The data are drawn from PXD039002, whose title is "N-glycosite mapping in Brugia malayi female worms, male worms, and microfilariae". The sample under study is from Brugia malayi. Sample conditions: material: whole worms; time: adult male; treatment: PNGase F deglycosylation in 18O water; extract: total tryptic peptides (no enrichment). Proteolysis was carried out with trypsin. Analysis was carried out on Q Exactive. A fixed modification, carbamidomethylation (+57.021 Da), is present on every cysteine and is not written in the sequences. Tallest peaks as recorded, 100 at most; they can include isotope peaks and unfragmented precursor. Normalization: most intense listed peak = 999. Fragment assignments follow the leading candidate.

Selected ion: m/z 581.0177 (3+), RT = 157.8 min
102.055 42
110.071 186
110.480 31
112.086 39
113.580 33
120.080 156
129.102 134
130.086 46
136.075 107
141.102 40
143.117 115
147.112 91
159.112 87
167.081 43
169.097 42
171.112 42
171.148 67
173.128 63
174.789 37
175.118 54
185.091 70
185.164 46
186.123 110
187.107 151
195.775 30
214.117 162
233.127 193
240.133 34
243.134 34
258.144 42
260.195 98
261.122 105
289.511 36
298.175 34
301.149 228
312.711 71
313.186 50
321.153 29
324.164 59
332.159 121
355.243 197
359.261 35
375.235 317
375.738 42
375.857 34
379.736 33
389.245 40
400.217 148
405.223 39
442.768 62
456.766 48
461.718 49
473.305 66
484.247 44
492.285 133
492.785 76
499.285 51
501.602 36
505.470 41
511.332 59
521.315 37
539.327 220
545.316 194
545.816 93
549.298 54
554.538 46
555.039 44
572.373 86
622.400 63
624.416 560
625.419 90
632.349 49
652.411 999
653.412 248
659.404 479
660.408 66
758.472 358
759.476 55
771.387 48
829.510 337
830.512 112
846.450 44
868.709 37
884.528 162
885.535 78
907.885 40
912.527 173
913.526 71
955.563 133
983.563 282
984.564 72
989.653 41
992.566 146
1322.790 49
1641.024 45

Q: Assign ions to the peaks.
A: 147.112 is y1 | 260.195 is y2 | 359.261 is y3 | 473.305 is y4 | 572.373 is y5 | 659.404 is y6 | 758.472 is y7 | 379.736 is y7++ | 829.510 is y8 | 992.566 is y9 | 545.316 is y10++ | 355.243 is b3 | 539.327 is b5 | 652.411 is b6 | 375.235 is b7++ | 912.527 is b8 | 456.766 is b8++ | 983.563 is b9 | 492.285 is b9++ | 129.102 is y1-H2O | 130.086 is y1-NH3 | 521.315 is b5-H2O | 171.148 is a2 | 511.332 is a5 | 624.416 is a6 | 884.528 is a8 | 955.563 is a9 | 143.117 is int(AV-CO) | 159.112 is int(VS-CO) | 167.081 is int(PS-H2O) | 169.097 is int(VS-H2O) | 171.112 is int(AV) | 185.091 is int(PS) | 186.123 is int(VN-CO) | 187.107 is int(VS) | 214.117 is int(VN) | 233.127 is int(PY-CO) | 240.133 is int(AVS-H2O) | 258.144 is int(AVS) | 261.122 is int(PY) | 298.175 is int(PSL) | 301.149 is int(SVN) | 313.186 is int(VNV) | 332.159 is int(PYA) | 400.217 is int(VSVN) | 112.086 is imm R-NH3 | 136.075 is imm Y | 375.738 is b7++ iso1 | 492.785 is b9++ iso1 | 545.816 is y10++ iso1 | 625.419 is a6 iso1 | 653.412 is b6 iso1 | 660.408 is y6 iso1 | 759.476 is y7 iso1 | 830.512 is y8 iso1 | 885.535 is a8 iso1 | 913.526 is b8 iso1 | 984.564 is b9 iso1

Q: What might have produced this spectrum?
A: VVRPSLPYAVSVNVLK (0.99)

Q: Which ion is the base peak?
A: It is b6 at m/z 652.411: the first 6 residues (VVRPSL), charge 1+.

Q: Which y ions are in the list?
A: y1, y2, y3, y4, y5, y6, y7, y8, y9 and y10.

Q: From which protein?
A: TEP1-F (Bma-tep-1, A0A4E9FF11), residues 51 to 66 (shared; other genes: 1).